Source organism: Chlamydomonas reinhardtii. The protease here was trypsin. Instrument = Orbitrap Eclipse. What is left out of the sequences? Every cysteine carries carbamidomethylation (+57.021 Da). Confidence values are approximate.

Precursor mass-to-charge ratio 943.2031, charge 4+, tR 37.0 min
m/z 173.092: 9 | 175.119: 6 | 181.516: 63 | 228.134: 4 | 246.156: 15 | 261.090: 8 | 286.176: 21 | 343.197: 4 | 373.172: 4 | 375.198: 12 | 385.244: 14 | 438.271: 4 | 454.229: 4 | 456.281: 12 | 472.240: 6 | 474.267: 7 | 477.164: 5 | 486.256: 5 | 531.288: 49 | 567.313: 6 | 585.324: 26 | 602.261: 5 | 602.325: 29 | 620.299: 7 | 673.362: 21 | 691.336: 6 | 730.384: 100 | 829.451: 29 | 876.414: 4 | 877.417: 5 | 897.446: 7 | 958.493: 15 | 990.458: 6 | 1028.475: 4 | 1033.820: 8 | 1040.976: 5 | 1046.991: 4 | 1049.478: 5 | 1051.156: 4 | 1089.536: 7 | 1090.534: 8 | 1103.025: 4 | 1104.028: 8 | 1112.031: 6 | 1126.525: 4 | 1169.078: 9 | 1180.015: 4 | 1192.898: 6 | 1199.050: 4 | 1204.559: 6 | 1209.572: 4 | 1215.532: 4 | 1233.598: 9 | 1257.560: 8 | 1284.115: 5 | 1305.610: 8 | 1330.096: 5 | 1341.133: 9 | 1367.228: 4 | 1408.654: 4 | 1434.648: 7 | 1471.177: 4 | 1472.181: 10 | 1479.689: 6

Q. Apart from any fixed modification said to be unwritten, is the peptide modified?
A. The answer is no.

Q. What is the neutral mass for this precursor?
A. 3768.783 Da. Working: subtract the proton mass 1.00728 from the m/z, then multiply by 4.

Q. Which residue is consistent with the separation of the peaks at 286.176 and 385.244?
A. They sit 99.068 apart, and that matches valine (V) (residue mass 99.068).

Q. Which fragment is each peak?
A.
175.119	y1 +R
246.156	y2 +A
375.198	y3 +E
474.267	y4 +V
531.288	y5 +G
602.325	y6 +A
673.362	y7 +A
730.384	y8 +G
829.451	y9 +V
958.493	y10 +E
1089.536	y11 +M
1204.559	y12 +D
1305.610	y13 +T
1434.648	y14 +E
1103.025	y21^2+
173.092	b2 +TA
286.176	b3 +I
385.244	b4 +V
456.281	b5 +A
585.324	b6 +E
1112.031	b22^2+
1341.133	b26^2+
1471.177	b28^2+ +ME
438.271	b5-H2O
567.313	b6-H2O
228.134	QV internal
261.090	ME internal
477.164	ETDM internal
602.261	PSECK internal
1090.534	y11 M+1

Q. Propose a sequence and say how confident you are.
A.
#1 TAIVAEPSECKPAGGPQVDDSLLETDMEVGAAGVEAR, 99%

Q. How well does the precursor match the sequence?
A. The expected m/z is 943.2028, making the error +0.3 ppm.

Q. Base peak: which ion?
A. m/z 730.384 is y8: the last 8 residues (GAAGVEAR), charge 1+.

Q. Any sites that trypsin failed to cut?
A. Missed sites: 0.

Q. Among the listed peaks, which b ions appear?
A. b2, b3, b4, b5, b6, b22, b26 and b28.